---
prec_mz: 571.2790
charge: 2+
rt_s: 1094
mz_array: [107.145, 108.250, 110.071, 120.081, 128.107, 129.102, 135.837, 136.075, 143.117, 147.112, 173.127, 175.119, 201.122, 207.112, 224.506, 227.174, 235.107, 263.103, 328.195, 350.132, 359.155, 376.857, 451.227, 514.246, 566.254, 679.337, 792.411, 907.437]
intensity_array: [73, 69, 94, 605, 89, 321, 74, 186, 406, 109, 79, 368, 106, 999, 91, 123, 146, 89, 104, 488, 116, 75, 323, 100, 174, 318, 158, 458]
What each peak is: 175.119 [y1 +R], 451.227 [y3 +FE], 566.254 [y4 +D], 679.337 [y5 +I], 792.411 [y6 +L], 907.437 [y7 +D], 235.107 [b2 +SF], 350.132 [b3 +D], 207.112 [a2], 227.174 [internal LI], 263.103 [internal FD], 120.081 [immonium F]
Candidates:
* SFDLIDFER	very high
PTMs: none | Explained intensity: 67% | Bond coverage: 6 of 8 | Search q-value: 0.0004 | Protein: ubiquitinyl hydrolase 1 (usp7, Q869U4) | Residues: 656-664 | Neutral mass: 1140.543 Da | Order taken from the database: S1-F2, F7-E8

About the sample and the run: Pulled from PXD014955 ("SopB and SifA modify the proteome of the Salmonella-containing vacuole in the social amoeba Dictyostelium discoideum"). Organisms in this study: Dictyostelium discoideum and Salmonella enterica subsp. enterica serovar Typhimurium str. 14028S. Conditions of this sample: fraction: gel slice 3. Cleavage enzyme: trypsin. Note that the data were acquired on Q Exactive with HCD fragmentation.